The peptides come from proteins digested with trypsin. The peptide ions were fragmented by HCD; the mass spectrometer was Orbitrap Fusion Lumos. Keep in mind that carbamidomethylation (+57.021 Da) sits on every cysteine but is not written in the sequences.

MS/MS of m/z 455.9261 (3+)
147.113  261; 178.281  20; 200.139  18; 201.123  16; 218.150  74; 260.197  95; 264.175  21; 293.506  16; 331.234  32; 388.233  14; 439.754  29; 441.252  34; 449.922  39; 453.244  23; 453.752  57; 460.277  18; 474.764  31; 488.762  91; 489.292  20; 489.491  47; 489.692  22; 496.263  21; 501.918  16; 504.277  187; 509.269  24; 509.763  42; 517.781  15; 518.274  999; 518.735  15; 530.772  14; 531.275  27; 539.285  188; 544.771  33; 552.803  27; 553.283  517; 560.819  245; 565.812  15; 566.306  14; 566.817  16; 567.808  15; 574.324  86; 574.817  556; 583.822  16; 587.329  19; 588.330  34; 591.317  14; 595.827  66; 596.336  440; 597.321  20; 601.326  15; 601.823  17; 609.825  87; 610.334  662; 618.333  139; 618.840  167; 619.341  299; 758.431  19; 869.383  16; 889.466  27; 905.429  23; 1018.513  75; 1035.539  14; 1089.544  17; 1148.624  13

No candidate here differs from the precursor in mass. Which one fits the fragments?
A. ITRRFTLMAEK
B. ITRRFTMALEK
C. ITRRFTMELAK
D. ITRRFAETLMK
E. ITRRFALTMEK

C, which is ITRRFTMELAK. Series b and y, matched ions: 5 for A, 7 for B, 13 for C, 3 for D and 3 for E.

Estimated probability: 0.99
Identified fragments:
y(1)+ 147.113
y(2)+ 218.150
y(3)+ 331.234
y(4)+ 460.277
y(5)+ 591.317
b(4)++ 264.175
b(6)++ 388.233
b(7)++ 453.752
b(8)+ 1035.539
b(8)++ 518.274
b(9)+ 1148.624
b(9)++ 574.817
b(10)++ 610.334
y(2)-H2O+ 200.139
y(2)-NH3+ 201.123
y(9)-NH3++ 567.808
y(10)-NH3++ 618.333
b(6)-NH3+ 758.431
b(7)-NH3+ 889.466
b(8)-NH3+ 1018.513
b(8)-H2O++ 509.269
b(8)-NH3++ 509.763
b(9)-H2O++ 565.812
b(9)-NH3++ 566.306
b(10)-H2O++ 601.326
b(10)-NH3++ 601.823
precursor-H2O+++ 449.922
y(10)-NH3++ M+1 618.840